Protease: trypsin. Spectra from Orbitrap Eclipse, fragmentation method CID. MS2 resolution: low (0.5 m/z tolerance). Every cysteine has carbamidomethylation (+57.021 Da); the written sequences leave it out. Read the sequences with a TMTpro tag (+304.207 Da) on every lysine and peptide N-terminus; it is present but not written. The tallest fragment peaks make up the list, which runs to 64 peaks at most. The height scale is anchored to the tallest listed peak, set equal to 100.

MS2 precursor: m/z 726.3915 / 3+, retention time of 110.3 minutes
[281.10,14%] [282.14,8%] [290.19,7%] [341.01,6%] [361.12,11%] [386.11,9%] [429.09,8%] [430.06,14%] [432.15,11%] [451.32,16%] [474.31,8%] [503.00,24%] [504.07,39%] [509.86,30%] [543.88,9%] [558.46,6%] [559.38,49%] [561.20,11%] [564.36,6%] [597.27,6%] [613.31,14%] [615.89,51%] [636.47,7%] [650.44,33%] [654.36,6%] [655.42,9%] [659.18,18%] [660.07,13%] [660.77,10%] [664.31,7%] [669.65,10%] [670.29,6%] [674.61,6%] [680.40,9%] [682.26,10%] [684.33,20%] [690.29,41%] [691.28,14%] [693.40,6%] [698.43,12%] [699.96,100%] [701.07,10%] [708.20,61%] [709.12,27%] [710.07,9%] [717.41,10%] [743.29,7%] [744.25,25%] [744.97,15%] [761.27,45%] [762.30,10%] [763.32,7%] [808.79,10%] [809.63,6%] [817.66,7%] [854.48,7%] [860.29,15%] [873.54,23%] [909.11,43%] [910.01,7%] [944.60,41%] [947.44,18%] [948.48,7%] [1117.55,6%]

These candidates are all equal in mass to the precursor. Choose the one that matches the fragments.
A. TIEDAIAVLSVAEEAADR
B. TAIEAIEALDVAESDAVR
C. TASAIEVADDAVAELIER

A (TIEDAIAVLSVAEEAADR).

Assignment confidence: 99%
Peaks accounted for:
y2: 290.19
y3: 361.12
y4: 432.15
y5: 561.20
y5²⁺: 281.10
y6: 690.29
y7: 761.27
y8: 860.29
y14²⁺: 708.20
b7²⁺: 509.86
b8: 1117.55
b8²⁺: 559.38
b10²⁺: 659.18
b13²⁺: 808.79
b14²⁺: 873.54
b15²⁺: 909.11
b16²⁺: 944.60
y7-H2O: 743.29
b10-H2O²⁺: 650.44
b11-H2O²⁺: 699.96
y12²⁺ or b9²⁺: 615.89
y7-NH3 or b12²⁺: 744.25
b6 or y9: 947.44
y6 13C: 691.28
y7 13C: 762.30